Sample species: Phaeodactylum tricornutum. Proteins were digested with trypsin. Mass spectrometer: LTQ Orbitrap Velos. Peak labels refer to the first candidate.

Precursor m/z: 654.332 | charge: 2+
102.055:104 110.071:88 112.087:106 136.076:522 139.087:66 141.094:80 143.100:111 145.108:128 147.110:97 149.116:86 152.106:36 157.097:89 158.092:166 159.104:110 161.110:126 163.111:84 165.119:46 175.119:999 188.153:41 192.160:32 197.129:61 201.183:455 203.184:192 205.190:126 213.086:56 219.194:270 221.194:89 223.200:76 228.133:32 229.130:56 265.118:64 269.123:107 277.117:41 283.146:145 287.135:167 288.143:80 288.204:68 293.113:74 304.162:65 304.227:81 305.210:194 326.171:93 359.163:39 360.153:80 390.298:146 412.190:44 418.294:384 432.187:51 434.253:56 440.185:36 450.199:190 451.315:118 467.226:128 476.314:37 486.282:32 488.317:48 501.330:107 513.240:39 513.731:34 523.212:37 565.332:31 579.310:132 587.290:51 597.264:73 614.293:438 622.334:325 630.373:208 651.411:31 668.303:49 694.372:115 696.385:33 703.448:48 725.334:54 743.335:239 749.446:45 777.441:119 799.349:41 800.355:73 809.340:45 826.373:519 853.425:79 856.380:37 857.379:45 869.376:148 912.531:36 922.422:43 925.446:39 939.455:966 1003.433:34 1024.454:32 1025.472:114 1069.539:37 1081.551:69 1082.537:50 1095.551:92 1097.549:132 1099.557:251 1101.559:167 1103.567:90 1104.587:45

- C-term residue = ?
  It is arginine (R).

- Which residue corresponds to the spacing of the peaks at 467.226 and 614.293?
  Observed difference: 147.067. Matching residue: phenylalanine (F). Residue mass: 147.068.

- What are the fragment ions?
  175.12: y1, 304.16: y2, 467.23: y3, 614.29: y4, 743.34: y5, 418.29: b1, 565.33: b2, 694.37: b3, 158.09: y1-NH3, 287.14: y2-NH3, 450.20: y3-NH3, 597.26: y4-NH3, 826.37: y6-CH4SO, 501.33: b2-CH4SO, 630.37: b3-CH4SO, 777.44: b4-CH4SO, 390.30: a1, 622.33: precursor-CH4SO^2, 440.19: int(EFY), 102.06: Imm-E, 112.09: Imm-R-NH3, 136.08: Imm-Y, 305.21: whole tag

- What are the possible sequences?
  [iTRAQ8plex]-LM[Oxidation]EFYER
Estimated confidence: firm

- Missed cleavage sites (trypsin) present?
  It has none.

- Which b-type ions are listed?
  b1, b2 and b3.